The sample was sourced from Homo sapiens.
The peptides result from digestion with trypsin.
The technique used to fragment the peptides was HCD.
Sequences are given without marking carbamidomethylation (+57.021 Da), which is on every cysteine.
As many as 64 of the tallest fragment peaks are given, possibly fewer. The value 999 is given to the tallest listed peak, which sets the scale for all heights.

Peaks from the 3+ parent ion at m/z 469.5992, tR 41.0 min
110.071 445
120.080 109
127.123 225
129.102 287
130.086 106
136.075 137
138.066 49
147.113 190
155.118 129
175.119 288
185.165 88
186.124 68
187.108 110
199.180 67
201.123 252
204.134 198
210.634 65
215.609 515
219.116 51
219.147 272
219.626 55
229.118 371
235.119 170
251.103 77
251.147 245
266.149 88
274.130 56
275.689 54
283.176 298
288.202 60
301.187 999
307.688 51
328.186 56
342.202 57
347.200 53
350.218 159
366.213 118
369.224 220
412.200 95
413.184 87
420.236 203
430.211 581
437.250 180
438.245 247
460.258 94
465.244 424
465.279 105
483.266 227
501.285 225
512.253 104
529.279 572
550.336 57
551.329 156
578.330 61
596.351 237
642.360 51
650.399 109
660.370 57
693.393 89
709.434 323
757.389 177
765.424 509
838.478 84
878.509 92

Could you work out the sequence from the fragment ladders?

Given a precursor m/z of 469.5992 and a charge of 3+, the neutral mass equals 1405.776 Da.

Reading from the C-terminal end, the y series starts at water plus a proton (19.018):
y1 147.113: +128.095 = K
y2 204.134: +57.021 = G
y3 301.187: +97.053 = P
y4 438.245: +137.058 = H
y5 551.329: +113.084 = L/I
y6 650.399: +99.070 = V
y7 765.424: +115.025 = D
y8 878.509: +113.085 = L/I
Spacing between the final y ion and MH+: 528.27 = a gap of unknown composition

We read the b series from the N-terminus, starting from a proton (1.007):
b ion 430.211: +429.204 = a gap of unknown composition
b ion 529.279: +99.068 = V
b ion 642.360: +113.081 = L/I
b ion 757.389: +115.029 = D

Partial sequence: <429.204>VLDVLHPGK. L stands for leucine or isoleucine, which have the same mass.

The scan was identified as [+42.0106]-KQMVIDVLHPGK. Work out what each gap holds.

[+42.0106]-KQM accounts for the 429.204 gap (calc. 429.205).
Peptide mass: 1405.775 Da (calculated).

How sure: confident, 99%
Peak assignments: 110.071 [H immonium] | 129.102 [y1-H2O] | 130.086 [y1-NH3] | 147.113 [y1] | 186.124 [y2-H2O] | 187.108 [y2-NH3] | 201.123 [int. ID-CO] | 204.134 [y2] | 215.609 [b3++] | 219.626 [y4++] | 229.118 [int. ID] | 235.119 [int. HP] | 283.176 [y3-H2O] | 301.187 [y3] | 328.186 [int. VID] | 350.218 [int. VLH] | 412.200 [b3-H2O] | 413.184 [b3-NH3] | 420.236 [y4-H2O] | 430.211 [b3] | 438.245 [y4] | 465.244 [int. DVLH] | 501.285 [a4] | 512.253 [b4-NH3] | 529.279 [b4] | 551.329 [y5] | 642.360 [b5] | 650.399 [y6] | 757.389 [b6] | 765.424 [y7] | 878.509 [y8]